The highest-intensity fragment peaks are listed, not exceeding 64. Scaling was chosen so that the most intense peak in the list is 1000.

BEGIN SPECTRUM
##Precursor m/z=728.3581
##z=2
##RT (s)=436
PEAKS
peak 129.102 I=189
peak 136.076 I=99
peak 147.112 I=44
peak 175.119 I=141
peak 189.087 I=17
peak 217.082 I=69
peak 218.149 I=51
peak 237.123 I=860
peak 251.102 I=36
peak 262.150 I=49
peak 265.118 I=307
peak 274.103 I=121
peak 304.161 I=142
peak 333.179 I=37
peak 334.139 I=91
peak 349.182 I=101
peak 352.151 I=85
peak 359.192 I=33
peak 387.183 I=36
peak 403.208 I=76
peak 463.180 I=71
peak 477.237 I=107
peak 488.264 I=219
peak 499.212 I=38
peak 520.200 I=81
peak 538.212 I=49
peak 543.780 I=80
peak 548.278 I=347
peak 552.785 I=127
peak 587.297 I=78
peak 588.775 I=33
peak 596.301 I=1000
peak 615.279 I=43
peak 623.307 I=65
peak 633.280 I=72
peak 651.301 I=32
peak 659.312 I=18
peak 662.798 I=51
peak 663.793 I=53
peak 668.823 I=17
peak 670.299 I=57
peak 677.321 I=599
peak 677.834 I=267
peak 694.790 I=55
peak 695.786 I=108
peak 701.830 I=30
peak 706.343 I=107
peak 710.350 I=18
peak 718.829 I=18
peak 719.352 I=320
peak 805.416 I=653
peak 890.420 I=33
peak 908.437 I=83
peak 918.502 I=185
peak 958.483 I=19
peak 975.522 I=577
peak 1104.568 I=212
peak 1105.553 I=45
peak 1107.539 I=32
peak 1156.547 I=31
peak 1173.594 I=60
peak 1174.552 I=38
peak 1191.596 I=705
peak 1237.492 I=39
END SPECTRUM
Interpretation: TYSEGLKEAQSSR
Estimated probability: 99%
Modified residues: none
Calculated monoisotopic mass: 1454.7001 Da
Precursor mass error: +1.0 ppm
Bonds covered: 12 of 12
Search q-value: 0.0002
Measured neutral mass: 1454.702 Da
Order taken from the database: none
Labelled peaks: y1+ = 175.119; y2+ = 262.150; y3+ = 349.182; y4+ = 477.237; y5+ = 548.278; y6+ = 677.321; y7+ = 805.416; y7++ = 403.208; y8+ = 918.502; y9+ = 975.522; y9++ = 488.264; y10+ = 1104.568; y10++ = 552.785; y11+ = 1191.596; y11++ = 596.301; y12++ = 677.834; b2+ = 265.118; b3+ = 352.151; b5+ = 538.212; b6+ = 651.301; b8+ = 908.437; b10+ = 1107.539; y6-H2O+ = 659.312; y10-H2O++ = 543.780; y11-H2O+ = 1173.594; y11-H2O++ = 587.297; y12-H2O++ = 668.823; b3-H2O+ = 334.139; b4-H2O+ = 463.180; b5-H2O+ = 520.200; b8-H2O+ = 890.420; b11-H2O++ = 588.775; a2+ = 237.123; a6+ = 623.307; precursor-H2O++ = 719.352; internal SE-CO = 189.087; internal SE = 217.082; internal YS = 251.102; internal SEG = 274.103; imm Y = 136.076

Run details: Proteins were proteolysed with trypsin. MS2 fragmentation method: HCD.